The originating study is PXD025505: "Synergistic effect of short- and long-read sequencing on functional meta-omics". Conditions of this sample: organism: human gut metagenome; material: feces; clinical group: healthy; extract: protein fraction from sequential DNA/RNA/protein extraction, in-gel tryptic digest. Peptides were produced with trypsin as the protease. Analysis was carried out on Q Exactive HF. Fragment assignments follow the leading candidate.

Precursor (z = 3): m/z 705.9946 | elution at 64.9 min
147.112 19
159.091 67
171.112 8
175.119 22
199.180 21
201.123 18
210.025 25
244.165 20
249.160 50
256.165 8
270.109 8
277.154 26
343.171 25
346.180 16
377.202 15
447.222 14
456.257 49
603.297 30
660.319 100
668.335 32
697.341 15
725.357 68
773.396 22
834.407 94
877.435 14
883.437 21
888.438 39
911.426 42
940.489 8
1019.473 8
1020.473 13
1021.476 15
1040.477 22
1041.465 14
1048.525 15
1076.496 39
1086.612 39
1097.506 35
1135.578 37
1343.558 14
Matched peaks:
y1 +K	147.112
y3 +TE	377.202
y5 +PE	603.297
y6 +G	660.319
y7 +I	773.396
y8 +D	888.438
y9 +M	1019.473
y10 +G	1076.496
b3 +RGE	343.171
b4 +I	456.257
b5 2+ +P	277.154
b6 +D	668.335
b7 +G	725.357
b8 +W	911.426
b9 +E	1040.477
b10 +G	1097.506
b12 +MD	1343.558
b8-H2O 2+	447.222
a8	883.437
int IG	171.112
int PDG	270.109
imm. W	159.091
Shortlist:
  RGEIPDGWEGMDIGPETEK [0.99]
Modifications: none | Formula: C90H138N24O33S | Calculated mass: 2114.9579 Da | Bonds covered: 14 of 18 | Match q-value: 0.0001 | Neutral mass: 2114.962 Da | Residues whose order the peaks leave open: R1-E3, P15-E16, T17-E18